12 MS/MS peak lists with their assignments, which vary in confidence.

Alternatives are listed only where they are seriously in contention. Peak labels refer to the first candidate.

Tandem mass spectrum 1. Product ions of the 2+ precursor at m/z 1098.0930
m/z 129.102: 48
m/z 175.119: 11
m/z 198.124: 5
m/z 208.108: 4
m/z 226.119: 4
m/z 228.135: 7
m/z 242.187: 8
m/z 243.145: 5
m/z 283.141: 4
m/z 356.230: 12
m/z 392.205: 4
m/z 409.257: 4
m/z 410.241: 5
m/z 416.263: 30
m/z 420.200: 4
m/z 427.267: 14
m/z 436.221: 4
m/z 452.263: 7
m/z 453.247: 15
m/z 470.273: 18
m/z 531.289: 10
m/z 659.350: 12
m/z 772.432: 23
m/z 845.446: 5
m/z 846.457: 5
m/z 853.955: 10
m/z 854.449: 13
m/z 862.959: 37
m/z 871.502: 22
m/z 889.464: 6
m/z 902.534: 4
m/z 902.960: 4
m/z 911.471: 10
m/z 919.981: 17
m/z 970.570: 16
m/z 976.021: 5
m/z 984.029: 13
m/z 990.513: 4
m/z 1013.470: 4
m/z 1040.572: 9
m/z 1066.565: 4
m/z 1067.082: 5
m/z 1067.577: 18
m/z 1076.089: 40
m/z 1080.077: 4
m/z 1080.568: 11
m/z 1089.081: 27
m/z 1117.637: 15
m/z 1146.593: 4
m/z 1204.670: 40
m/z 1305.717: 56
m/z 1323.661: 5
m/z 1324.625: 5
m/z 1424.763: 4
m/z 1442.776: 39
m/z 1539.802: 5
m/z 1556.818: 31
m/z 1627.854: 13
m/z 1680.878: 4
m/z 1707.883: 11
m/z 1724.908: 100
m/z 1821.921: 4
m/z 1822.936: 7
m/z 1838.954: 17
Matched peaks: none made
Proposed peptide: no confident match

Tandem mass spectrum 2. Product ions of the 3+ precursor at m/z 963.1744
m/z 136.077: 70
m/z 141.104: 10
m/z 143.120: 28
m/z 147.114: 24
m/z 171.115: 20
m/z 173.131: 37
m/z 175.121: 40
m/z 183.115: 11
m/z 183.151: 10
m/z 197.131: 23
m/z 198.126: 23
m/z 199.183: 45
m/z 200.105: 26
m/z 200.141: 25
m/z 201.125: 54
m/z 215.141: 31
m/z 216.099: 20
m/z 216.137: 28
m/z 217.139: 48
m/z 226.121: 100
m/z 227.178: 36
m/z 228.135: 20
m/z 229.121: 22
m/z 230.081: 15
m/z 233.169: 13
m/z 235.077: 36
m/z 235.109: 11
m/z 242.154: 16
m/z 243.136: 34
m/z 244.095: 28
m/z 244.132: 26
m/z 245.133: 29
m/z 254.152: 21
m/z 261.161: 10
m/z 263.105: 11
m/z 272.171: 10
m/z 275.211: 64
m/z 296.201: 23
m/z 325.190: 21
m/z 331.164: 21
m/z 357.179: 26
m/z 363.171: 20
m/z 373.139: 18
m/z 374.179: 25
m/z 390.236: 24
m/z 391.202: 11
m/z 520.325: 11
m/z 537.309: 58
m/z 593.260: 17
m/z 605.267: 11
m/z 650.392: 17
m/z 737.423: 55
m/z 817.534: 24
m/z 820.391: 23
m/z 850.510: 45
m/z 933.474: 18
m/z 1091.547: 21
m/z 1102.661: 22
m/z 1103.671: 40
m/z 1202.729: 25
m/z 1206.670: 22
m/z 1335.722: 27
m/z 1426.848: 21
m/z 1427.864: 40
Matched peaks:
147.114  y1
275.211  y2
390.236  y3
537.309  y4
650.392  y5
737.423  y6
850.510  y7
1206.670  y10
1335.722  y11
216.137  b2
331.164  b3
593.260  b5
820.391  b7
933.474  b8
1091.547  b10
198.126  b2-H2O
357.179  int(IEN)
373.139  int(ENE)
391.202  int(KDF)
Proposed peptide: SKDFDNLLTGISM(+15.99)IENEILSIFDKK selected as M+1
Reliability: 0.99
Other candidates: -
Monoisotopic mass: 2885.4732 Da

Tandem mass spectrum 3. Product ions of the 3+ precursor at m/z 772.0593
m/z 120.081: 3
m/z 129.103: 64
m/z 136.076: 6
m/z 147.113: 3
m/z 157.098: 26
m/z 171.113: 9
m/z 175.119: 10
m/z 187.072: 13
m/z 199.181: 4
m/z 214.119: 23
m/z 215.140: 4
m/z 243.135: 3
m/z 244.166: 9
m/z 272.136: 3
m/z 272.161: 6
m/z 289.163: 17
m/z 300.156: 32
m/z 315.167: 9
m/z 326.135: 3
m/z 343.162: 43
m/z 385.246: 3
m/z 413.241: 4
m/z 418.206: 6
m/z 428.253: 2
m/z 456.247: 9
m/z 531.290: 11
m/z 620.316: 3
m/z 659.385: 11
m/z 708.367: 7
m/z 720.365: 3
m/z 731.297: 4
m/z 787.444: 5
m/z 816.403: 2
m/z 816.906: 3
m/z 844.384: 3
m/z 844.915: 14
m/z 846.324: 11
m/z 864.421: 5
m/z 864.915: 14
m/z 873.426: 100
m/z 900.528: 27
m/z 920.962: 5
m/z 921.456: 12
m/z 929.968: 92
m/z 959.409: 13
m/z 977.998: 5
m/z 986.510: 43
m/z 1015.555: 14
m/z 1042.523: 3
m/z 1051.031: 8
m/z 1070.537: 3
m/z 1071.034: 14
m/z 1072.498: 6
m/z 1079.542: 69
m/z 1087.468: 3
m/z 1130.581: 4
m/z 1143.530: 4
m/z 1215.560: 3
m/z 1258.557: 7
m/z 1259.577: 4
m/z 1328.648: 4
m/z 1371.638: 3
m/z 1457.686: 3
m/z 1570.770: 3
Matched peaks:
175.119  y1
289.163  y2
418.206  y3
531.290  y4
659.385  y5
787.444  y6
900.528  y7
1015.555  y8
1130.581  y9
708.367  y11^2
816.403  y13^2
844.915  y14^2
873.426  y15^2
929.968  y16^2
986.510  y17^2
1051.031  y18^2
1079.542  y19^2
272.136  y2-NH3
864.421  y15-H2O^2
864.915  y15-NH3^2
920.962  y16-H2O^2
921.456  y16-NH3^2
977.998  y17-NH3^2
1042.523  y18-NH3^2
1070.537  y19-H2O^2
1071.034  y19-NH3^2
171.113  int(IG)
187.072  int(GE)
215.140  int(EI-CO)
243.135  int(EI)
300.156  int(GEI)
315.167  int(IGGS)
413.241  int(GEII)
816.906  y13^2 isotope
Proposed peptide: (+42.01)-IGEIIGGSEREDDLQKLENR selected as M+1
Reliability: 0.99
Other candidates: -
Monoisotopic mass: 2312.1608 Da

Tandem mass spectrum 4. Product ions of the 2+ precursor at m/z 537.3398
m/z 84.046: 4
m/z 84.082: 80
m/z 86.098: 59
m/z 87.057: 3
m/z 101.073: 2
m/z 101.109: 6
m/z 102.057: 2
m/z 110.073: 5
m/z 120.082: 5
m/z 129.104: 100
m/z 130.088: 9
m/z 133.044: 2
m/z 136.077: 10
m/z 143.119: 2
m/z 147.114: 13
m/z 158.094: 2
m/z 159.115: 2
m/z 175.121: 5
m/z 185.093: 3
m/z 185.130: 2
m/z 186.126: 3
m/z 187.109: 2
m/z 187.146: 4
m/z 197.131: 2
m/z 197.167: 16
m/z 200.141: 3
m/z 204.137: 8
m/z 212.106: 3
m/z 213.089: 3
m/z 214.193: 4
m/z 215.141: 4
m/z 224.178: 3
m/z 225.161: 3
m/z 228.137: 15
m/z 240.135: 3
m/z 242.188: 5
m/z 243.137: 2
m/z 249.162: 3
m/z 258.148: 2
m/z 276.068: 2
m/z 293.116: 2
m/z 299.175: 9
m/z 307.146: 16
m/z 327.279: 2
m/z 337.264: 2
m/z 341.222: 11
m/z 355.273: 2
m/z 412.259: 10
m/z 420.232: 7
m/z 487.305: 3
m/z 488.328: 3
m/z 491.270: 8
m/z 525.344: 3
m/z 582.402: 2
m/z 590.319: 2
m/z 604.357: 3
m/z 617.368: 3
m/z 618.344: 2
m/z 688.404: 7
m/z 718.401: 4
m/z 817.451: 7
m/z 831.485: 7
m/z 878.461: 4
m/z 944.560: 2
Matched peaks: none made
Proposed peptide: not identified

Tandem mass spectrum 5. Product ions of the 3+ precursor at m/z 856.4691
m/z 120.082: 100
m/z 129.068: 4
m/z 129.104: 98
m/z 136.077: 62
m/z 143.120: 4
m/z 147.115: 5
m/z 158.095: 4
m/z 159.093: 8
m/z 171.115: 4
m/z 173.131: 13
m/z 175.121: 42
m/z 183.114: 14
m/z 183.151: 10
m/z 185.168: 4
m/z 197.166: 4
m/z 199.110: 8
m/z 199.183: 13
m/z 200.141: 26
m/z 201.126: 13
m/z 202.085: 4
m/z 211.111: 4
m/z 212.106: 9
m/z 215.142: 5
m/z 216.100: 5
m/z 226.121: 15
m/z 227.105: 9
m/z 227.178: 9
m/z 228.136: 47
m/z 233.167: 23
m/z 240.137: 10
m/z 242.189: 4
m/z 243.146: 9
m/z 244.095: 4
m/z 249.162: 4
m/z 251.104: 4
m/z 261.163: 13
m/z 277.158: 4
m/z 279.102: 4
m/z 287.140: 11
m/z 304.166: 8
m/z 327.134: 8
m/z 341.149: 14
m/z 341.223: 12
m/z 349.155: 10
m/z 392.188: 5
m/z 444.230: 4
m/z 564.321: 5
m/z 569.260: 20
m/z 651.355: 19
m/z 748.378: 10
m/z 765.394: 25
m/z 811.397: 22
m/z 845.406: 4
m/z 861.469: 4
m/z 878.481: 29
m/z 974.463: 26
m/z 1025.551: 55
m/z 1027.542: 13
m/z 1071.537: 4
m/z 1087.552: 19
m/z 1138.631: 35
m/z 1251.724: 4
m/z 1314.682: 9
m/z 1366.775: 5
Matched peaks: none made
Proposed peptide: unassigned

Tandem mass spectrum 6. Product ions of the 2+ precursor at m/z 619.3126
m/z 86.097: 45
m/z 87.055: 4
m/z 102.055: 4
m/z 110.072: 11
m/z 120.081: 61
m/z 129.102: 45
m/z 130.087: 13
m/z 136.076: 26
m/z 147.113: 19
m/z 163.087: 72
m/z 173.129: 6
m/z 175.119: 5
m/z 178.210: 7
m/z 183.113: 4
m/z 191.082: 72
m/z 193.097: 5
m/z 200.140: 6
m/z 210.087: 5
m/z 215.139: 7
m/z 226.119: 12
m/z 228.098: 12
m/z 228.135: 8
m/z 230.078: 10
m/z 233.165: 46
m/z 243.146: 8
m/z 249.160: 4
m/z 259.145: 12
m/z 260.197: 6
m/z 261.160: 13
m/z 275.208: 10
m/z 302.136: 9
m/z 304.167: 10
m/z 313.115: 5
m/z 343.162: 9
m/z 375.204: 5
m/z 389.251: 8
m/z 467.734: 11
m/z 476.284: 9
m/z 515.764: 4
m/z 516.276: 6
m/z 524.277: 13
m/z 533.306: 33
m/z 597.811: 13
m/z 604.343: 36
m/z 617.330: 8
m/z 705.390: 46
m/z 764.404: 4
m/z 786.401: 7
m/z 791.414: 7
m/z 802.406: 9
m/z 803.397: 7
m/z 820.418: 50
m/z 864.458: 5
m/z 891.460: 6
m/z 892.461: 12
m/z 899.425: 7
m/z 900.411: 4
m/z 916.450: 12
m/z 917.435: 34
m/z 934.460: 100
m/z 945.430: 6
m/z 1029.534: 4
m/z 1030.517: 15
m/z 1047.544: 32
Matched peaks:
147.113  y1
275.208  y2
389.251  y3
476.284  y4
533.306  y5
604.343  y6
705.390  y7
820.418  y8
934.460  y9
467.734  y9^2
1047.544  y10
524.277  y10^2
129.102  y1-H2O
130.087  y1-NH3
516.276  y5-NH3
802.406  y8-H2O
803.397  y8-NH3
916.450  y9-H2O
917.435  y9-NH3
1029.534  y10-H2O
1030.517  y10-NH3
515.764  y10-NH3^2
200.140  int(LN-CO)
228.135  int(LN)
230.078  int(ND)
243.146  int(NK)
343.162  int(LND)
86.097  imm L/I
87.055  imm N
120.081  imm F
Proposed peptide: (+42.01)-FLNDTAGSNKK selected as M+1
Reliability: 0.90
Other candidates: -
Monoisotopic mass: 1235.6146 Da

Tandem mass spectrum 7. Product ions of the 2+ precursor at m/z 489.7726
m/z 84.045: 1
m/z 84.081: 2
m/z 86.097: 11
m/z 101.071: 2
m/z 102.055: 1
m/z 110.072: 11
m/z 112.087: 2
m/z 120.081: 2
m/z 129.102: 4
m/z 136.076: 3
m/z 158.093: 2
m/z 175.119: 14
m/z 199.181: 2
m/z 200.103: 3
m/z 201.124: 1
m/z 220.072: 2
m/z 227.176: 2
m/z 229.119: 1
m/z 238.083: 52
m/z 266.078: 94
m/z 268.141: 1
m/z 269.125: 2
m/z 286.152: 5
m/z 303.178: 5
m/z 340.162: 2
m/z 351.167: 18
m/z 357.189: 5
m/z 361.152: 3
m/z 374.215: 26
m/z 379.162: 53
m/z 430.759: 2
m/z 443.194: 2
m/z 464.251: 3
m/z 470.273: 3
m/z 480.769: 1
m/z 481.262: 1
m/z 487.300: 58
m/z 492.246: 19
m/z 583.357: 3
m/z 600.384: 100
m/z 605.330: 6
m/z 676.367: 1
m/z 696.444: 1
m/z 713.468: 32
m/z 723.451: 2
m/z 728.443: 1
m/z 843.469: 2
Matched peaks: none made
Proposed peptide: unknown

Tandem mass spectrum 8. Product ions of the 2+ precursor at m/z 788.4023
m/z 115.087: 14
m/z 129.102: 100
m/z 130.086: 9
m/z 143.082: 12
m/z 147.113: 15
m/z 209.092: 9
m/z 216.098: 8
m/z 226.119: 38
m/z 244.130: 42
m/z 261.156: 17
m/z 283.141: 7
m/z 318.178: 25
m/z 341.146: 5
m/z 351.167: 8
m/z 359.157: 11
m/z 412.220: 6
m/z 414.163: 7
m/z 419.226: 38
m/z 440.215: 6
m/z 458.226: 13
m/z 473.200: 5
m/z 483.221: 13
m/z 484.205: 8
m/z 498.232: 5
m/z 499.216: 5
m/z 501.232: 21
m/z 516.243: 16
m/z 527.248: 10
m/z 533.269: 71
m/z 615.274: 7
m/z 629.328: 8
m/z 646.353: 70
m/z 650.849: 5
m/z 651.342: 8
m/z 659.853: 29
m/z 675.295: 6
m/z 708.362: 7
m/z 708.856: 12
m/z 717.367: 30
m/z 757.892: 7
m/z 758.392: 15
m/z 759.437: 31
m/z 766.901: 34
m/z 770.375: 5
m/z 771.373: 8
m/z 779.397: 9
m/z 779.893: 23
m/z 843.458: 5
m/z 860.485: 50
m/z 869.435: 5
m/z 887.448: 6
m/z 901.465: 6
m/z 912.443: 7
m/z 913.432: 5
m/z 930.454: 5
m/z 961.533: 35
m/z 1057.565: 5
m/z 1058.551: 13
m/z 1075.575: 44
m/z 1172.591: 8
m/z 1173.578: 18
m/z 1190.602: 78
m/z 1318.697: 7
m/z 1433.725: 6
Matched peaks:
147.113  y1
261.156  y2
318.178  y3
419.226  y4
533.269  y5
646.353  y6
759.437  y7
860.485  y8
961.533  y9
1075.575  y10
1190.602  y11
1318.697  y12
659.853  y12^2
1433.725  y13
717.367  y13^2
129.102  y1-H2O
130.086  y1-NH3
244.130  y2-NH3
516.243  y5-NH3
843.458  y8-NH3
1057.565  y10-H2O
1058.551  y10-NH3
1172.591  y11-H2O
1173.578  y11-NH3
650.849  y12-H2O^2
651.342  y12-NH3^2
708.362  y13-H2O^2
708.856  y13-NH3^2
779.397  precursor-NH3^2
216.098  int(NT)
359.157  int(DKD)
473.200  int(DKDN)
779.893  precursor-NH3^2 isotope
Proposed peptide: (+42.01)-VDKDNTTIINTGNK selected as M+1
Reliability: 0.90
Other candidates: -
Monoisotopic mass: 1573.7948 Da

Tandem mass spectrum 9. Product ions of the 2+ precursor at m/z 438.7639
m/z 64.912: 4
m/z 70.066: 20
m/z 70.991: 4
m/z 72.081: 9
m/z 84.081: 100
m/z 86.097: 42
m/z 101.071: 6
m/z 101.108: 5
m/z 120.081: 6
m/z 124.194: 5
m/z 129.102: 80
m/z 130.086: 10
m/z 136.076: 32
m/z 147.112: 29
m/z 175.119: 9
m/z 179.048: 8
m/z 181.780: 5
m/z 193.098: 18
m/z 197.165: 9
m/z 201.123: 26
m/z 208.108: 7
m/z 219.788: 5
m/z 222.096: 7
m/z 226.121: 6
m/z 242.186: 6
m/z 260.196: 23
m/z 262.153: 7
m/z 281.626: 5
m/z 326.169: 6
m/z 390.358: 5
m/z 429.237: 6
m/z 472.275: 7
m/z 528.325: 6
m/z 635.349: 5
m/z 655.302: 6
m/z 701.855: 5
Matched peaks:
147.112  y1
260.196  y2
472.275  y4
242.186  b2
129.102  y1-H2O
130.086  y1-NH3
101.108  a1
326.169  int(PN(+0.98)I)
70.066  imm P
84.081  imm K-NH3
86.097  imm L/I
136.076  imm Y
Proposed peptide: KLYPN(+0.98)IK
Reliability: 0.99
Other candidates: -
Monoisotopic mass: 875.5117 Da
Precursor error: +1.8 ppm

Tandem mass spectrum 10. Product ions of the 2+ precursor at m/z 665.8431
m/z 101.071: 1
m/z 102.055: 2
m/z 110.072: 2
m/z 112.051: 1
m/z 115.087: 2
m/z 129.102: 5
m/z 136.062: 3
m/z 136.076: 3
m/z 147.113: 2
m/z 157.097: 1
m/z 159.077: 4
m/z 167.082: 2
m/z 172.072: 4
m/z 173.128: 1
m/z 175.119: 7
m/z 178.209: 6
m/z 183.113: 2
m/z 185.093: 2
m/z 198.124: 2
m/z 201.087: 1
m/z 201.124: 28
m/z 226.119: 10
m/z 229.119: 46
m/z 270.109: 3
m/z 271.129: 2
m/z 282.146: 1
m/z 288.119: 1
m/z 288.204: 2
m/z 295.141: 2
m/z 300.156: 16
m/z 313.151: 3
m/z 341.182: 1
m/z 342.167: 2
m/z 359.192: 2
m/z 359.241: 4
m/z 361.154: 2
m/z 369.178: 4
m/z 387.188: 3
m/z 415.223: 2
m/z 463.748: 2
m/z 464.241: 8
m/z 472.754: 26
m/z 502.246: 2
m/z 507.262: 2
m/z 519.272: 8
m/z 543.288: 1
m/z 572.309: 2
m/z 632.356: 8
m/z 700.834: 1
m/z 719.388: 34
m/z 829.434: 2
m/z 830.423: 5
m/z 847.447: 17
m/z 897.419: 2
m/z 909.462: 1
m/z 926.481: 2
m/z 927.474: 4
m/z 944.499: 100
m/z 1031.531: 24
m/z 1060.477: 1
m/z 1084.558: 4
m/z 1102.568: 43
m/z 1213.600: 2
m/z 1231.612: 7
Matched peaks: none made
Proposed peptide: unknown

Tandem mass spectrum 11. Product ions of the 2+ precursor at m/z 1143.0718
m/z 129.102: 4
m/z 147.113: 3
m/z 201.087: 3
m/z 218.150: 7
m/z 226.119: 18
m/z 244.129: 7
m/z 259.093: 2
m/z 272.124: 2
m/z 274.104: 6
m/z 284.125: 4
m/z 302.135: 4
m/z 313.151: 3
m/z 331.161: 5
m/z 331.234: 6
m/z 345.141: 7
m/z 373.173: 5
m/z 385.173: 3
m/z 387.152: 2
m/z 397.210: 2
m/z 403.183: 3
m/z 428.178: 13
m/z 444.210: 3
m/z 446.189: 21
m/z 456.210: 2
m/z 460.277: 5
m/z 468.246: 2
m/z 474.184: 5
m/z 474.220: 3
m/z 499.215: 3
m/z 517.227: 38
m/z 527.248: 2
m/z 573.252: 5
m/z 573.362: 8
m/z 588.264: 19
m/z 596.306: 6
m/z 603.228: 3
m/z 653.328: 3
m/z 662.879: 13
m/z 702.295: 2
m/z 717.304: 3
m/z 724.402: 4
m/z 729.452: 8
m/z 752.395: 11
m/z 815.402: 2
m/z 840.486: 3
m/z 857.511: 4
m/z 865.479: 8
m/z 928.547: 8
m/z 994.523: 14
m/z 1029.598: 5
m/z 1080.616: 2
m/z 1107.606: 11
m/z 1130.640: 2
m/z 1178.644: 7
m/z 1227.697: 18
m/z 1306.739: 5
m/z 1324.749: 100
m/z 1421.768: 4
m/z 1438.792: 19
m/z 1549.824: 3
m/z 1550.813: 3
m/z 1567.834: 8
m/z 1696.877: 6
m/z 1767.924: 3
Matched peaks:
147.113  y1
218.150  y2
331.234  y3
460.277  y4
573.362  y5
729.452  y7
857.511  y8
928.547  y9
1029.598  y10
1130.640  y11
1227.697  y12
1324.749  y13
662.879  y13^2
1438.792  y14
1567.834  y15
1696.877  y16
1767.924  y17
129.102  y1-H2O
840.486  y8-NH3
1306.739  y13-H2O
1421.768  y14-NH3
1549.824  y15-H2O
1550.813  y15-NH3
201.087  int(AE)
259.093  int(EE)
272.124  int(AAE)
274.104  int(SDA)
284.125  int(VSD-H2O)
302.135  int(VSD)
345.141  int(SDAA)
373.173  int(VSDA)
387.152  int(DAAE)
397.210  int(PPTT)
468.246  int(PPTTA)
596.306  int(PPTTAQ)
Proposed peptide: (+42.01)-TVSDAAEENPPTTAQGVLEIAK selected as M+2
Reliability: 0.99
Other candidates: -
Monoisotopic mass: 2282.1278 Da

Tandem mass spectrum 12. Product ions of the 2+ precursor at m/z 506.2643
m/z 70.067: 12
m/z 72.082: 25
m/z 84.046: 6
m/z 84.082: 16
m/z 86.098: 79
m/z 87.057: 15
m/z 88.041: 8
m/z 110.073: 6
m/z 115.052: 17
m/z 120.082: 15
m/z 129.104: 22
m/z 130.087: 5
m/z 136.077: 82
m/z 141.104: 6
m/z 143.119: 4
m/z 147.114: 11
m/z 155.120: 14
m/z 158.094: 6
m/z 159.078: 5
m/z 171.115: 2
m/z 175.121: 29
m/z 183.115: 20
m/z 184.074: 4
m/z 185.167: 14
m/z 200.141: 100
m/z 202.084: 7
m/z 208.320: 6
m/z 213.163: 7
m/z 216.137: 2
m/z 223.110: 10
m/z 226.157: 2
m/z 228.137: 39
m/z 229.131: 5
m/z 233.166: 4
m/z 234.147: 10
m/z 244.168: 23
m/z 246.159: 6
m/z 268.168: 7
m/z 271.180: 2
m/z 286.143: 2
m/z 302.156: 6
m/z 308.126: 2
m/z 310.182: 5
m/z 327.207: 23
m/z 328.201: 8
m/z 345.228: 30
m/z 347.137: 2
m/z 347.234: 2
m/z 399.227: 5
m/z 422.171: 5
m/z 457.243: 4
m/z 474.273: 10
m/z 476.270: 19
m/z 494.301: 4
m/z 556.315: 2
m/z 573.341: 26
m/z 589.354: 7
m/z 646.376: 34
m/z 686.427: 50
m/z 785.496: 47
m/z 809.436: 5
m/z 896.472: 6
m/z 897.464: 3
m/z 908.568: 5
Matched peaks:
175.121  y1
246.159  y2
345.228  y3
476.270  y4
589.354  y5
646.376  y6
809.436  y7
896.472  y8
158.094  y1-NH3
229.131  y2-NH3
328.201  y3-NH3
302.156  int(GIM)
308.126  int(SYG)
72.082  imm V
86.098  imm L/I
136.077  imm Y
897.464  y8 isotope
Proposed peptide: (+42.01)-ASYGIMVAR selected as M+2
Reliability: 0.99
Other candidates: -
Monoisotopic mass: 1008.5063 Da

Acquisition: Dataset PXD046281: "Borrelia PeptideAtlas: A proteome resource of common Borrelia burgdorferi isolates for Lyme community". The sample under study is from Borreliella burgdorferi.